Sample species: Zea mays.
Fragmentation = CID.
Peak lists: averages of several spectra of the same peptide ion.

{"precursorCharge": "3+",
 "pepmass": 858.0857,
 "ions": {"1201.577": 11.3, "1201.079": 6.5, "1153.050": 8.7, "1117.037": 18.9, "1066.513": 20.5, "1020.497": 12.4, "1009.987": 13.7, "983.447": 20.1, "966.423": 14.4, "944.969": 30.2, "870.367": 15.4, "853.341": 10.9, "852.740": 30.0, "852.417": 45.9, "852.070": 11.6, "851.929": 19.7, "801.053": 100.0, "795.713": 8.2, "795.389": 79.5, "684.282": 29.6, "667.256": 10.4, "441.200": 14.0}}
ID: GNPATNEWIPSANTVYPASDKPSR
Chance of being right: 90%
Modifications: none
Formula: C112H170N32O38
Calculated monoisotopic mass: 2571.2354 Da
Intensity explained: 80%
Order taken from the database: G1-N2, P3-A4, N6-E7, P10-V15, Y16-R24
Labelled peaks:
| m/z | ion |
|---|---|
| 1020.50 | y9 |
| 795.39 | y15(2+) |
| 851.93 | y16(2+) |
| 944.97 | y17(2+) |
| 1066.51 | y19(2+) |
| 1117.04 | y20(2+) |
| 1201.08 | y22(2+) |
| 801.05 | y22(3+) |
| 441.20 | b5 |
| 684.28 | b7 |
| 870.37 | b8 |
| 983.45 | b9 |
| 667.26 | b7-NH3 |
| 853.34 | b8-NH3 |
| 966.42 | b9-NH3 |
| 852.07 | precursor-H2O(3+) |
| 1201.58 | y22(2+) 13C |